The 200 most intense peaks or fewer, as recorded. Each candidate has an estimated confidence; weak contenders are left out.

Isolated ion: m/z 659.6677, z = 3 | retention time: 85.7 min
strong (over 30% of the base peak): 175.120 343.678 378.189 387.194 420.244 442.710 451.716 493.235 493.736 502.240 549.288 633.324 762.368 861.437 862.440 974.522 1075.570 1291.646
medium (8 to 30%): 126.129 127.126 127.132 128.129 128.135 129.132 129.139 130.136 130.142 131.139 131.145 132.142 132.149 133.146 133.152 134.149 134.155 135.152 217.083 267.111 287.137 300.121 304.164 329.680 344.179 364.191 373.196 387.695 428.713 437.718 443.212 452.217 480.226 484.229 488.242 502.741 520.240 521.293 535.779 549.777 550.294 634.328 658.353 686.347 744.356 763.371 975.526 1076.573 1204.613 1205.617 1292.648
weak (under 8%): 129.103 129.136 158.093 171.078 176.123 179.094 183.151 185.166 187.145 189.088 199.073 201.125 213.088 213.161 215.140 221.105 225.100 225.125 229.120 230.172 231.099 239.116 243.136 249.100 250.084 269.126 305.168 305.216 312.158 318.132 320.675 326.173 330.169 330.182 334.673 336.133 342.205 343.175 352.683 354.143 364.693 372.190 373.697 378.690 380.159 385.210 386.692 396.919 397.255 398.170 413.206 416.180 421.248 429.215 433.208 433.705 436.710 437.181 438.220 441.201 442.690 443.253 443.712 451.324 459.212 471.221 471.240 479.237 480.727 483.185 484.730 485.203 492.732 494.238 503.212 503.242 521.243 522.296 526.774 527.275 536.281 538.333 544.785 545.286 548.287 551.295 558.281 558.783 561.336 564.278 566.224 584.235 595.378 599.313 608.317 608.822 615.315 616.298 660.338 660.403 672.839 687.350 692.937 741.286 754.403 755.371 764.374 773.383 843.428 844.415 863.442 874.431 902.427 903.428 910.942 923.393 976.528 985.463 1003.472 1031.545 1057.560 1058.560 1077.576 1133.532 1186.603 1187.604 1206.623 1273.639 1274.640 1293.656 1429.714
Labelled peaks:
493.235 b6-H2O^2+
861.437 y7
549.288 b2
762.368 y6
343.678 b3^2+
420.244 b1
502.240 b6^2+
451.716 b5^2+
633.324 y5
1075.570 y9
387.194 b4^2+
442.710 b5-H2O^2+
493.736 b6-H2O^2+ M+1
175.120 y1
862.440 y7 M+1
974.522 y8
378.189 b4-H2O^2+
1291.646 y11
304.164 y2
131.145 reporter
1076.573 y9 M+1
520.240 y4
133.146 reporter
686.347 b3
1204.613 y10
134.149 reporter
134.155 reporter
502.741 b6^2+ M+1
131.139 reporter
135.152 reporter
132.142 reporter
127.132 reporter
763.371 y6 M+1
133.152 reporter
130.136 reporter
1292.648 y11 M+1
129.132 reporter
132.149 reporter
521.293 a2
129.139 reporter
127.126 reporter
452.217 b5^2+ M+1
128.129 reporter
975.526 y8 M+1
128.135 reporter
130.142 reporter
267.111 int(EH)
217.083 int(SE)
549.777 b7-H2O^2+
1205.617 y10 M+1
126.129 reporter
634.328 y5 M+1
550.294 b2 M+1
387.695 b4^2+ M+1
744.356 y6-H2O
344.179 b3^2+ M+1
300.121 int(SET-H2O)
287.137 y2-NH3
443.212 b5-H2O^2+ M+1
378.690 b4-H2O^2+ M+1
187.145 int(TI-CO)
1186.603 y10-H2O
503.212 y4-NH3
494.238 b6-H2O^2+ M+2
318.132 int(SET)
902.427 b5
215.140 int(TI)
336.133 int(EHS-H2O)
354.143 int(EHS)
421.248 b1 M+1
158.093 y1-NH3
608.317 b8^2+
225.100 int(HS)
229.120 int(VE)
558.783 b7^2+
1273.639 y11-H2O
1057.560 y9-H2O
189.088 int(SE-CO)
433.208 y3
1077.576 y9 M+2
773.383 b4
201.125 int(LS)
863.442 y7 M+2
1003.472 b6
687.350 b3 M+1
249.100 int(EH-H2O)
199.073 int(SE-H2O)
1293.656 y11 M+2
312.158 int(ELS-H2O)
342.205 int(IVE)
443.253 int(ETIV)
985.463 b6-H2O
521.243 y4 M+1
1274.640 y11-H2O M+1
443.712 b5-H2O^2+ M+2
334.673 b3-H2O^2+
416.180 y3-NH3
185.166 int(IV-CO)
616.298 y5-NH3
1206.623 y10 M+2
844.415 y7-NH3
213.088 int(ET-H2O)
1187.604 y10-H2O M+1
305.216 whole tag
213.161 int(IV)
225.125 int(EL-H2O)
459.212 int(ELSE)
231.099 int(ET)
672.839 b9^2+
874.431 a5
976.528 y8 M+2
176.123 y1 M+1
843.428 y7-H2O
903.428 b5 M+1
305.168 y2 M+1
764.374 y6 M+2
522.296 a2 M+1
483.185 int(EHSE)
129.136 reporter
599.313 b8-H2O^2+
239.116 int(EH-CO)
551.295 b2 M+2
243.136 int(EL)
503.242 b6^2+ M+2
1058.560 y9-H2O M+1
755.371 b4-H2O
608.822 b8^2+ M+1
615.315 y5-H2O
330.169 int(ELS)
Candidates, best first:
1. [TMTpro]-DEHSETIVELSEER	99%
Formula: C76[13C]7H134N20[15N]2O33
Theoretical neutral mass: 1975.9659 Da
Error: +7.8 ppm
Matched intensity: 86%
Backbone bonds with an ion: 13 of 13
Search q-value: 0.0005
Observed mass: 1975.981 Da

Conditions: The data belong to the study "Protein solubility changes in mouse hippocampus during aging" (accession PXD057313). The material is from Mus musculus. Protease for the digest: trypsin. MS instrument: Orbitrap Exploris 480 | fragmentation: HCD.